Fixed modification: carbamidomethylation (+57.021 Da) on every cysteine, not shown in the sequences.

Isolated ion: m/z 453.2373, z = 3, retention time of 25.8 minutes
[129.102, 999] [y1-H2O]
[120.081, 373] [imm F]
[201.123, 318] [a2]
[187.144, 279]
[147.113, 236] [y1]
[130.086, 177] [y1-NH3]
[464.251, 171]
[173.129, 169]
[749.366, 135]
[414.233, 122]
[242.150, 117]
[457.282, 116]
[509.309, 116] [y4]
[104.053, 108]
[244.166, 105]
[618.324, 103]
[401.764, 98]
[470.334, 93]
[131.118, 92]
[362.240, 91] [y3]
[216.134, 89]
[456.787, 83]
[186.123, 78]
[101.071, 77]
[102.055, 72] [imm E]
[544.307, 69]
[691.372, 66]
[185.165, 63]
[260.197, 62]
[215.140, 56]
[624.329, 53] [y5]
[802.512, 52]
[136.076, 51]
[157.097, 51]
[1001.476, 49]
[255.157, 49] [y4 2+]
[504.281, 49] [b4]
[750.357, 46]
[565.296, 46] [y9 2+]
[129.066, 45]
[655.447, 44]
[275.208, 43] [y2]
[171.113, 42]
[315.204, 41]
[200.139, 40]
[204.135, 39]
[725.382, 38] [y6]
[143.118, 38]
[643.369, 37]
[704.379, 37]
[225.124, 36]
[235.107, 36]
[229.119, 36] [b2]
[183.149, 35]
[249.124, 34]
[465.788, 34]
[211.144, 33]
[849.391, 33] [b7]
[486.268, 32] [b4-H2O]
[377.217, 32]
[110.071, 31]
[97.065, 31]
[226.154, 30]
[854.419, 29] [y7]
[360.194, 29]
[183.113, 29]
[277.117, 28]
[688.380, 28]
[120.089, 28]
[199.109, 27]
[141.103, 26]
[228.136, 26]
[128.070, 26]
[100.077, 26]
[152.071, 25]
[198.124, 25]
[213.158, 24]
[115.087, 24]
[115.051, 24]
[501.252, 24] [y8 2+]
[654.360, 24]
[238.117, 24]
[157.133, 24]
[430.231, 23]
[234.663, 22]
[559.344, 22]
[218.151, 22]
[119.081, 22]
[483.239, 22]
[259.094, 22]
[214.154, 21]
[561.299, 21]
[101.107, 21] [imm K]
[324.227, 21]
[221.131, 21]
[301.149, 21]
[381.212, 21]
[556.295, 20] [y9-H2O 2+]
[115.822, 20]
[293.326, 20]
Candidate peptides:
1) DLKFETDFSKK, 0.99
Elemental formula: C62H96N14O20 | Mass error: -1.8 ppm | Intensity explained: 41% | Backbone bonds with an ion: 9 of 10 | Protein match: Inosine-5'-monophosphate dehydrogenase (guaB, B0MGB3) | Position in protein: 137-147 | Species: Anaerostipes caccae | Order not shown by the fragments: D1-L2

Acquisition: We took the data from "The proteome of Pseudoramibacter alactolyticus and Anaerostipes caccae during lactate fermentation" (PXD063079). Species in the dataset: Anaerostipes caccae and Pseudoramibacter alactolyticus. Sample conditions: material: cells; time: mid-exponential phase. Protein cleavage by trypsin. These are HCD spectra acquired on Q Exactive.